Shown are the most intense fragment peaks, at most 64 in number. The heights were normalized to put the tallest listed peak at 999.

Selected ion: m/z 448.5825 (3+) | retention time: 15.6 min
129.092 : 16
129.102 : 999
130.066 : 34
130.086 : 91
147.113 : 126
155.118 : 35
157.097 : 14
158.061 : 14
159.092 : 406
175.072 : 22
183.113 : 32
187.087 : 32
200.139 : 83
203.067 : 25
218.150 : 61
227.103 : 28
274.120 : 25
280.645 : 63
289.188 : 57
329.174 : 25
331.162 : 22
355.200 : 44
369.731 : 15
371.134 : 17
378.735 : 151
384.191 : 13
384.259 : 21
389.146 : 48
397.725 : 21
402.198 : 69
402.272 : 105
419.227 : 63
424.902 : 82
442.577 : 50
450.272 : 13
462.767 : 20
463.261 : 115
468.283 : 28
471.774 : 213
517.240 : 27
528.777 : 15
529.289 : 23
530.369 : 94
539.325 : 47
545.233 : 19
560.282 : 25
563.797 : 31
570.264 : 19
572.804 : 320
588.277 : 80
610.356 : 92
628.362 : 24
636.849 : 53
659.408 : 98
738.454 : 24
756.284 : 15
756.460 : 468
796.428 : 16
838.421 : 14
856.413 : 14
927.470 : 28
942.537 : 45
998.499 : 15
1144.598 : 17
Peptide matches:
1. AKSDWPEKLAAK	0.99
Mods: none | Formula: C61H98N16O18 | Calculated monoisotopic mass: 1342.7245 Da | Intensity explained: 89% | Bonds covered: 11 of 11 | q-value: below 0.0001 | Species: Akkermansia muciniphila | Order taken from the database: none
Peak annotations:
- y1, 147.113
- y2, 218.150
- y3, 289.188
- y4, 402.272
- y5, 530.369
- y6, 659.408
- y7, 756.460
- y7^2, 378.735
- y8, 942.537
- y8^2, 471.774
- y9^2, 529.289
- y10, 1144.598
- y10^2, 572.804
- y11^2, 636.849
- y11^3, 424.902
- b2, 200.139
- b4, 402.198
- b5, 588.277
- b10^2, 563.797
- y1-H2O, 129.102
- y1-NH3, 130.086
- y4-H2O, 384.259
- y7-H2O, 738.454
- y7-H2O^2, 369.731
- y8-H2O^2, 462.767
- y8-NH3^2, 463.261
- b2-NH3, 183.113
- b4-H2O, 384.191
- b5-H2O, 570.264
- a5, 560.282
- p-H2O^3, 442.577
- internal SD-CO, 175.072
- internal SD, 203.067
- internal PE, 227.103
- internal KSD, 331.162
- internal PEK, 355.200
- internal SDW-H2O, 371.134
- internal SDW, 389.146
- internal PEKL, 468.283
- internal KSDW, 517.240
- internal PEKLAA, 610.356
- immonium W, 159.092

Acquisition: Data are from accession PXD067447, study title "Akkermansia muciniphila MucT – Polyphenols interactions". The sample was prepared from Akkermansia muciniphila ATCC BAA-835. Conditions of this sample: strain: MucT (ATCC BAA-835); material: cells; medium: basal medium; treatment: vehicle control; time: 12 h. The digesting enzyme was trypsin. Run on Orbitrap Exploris 480, fragmented with HCD.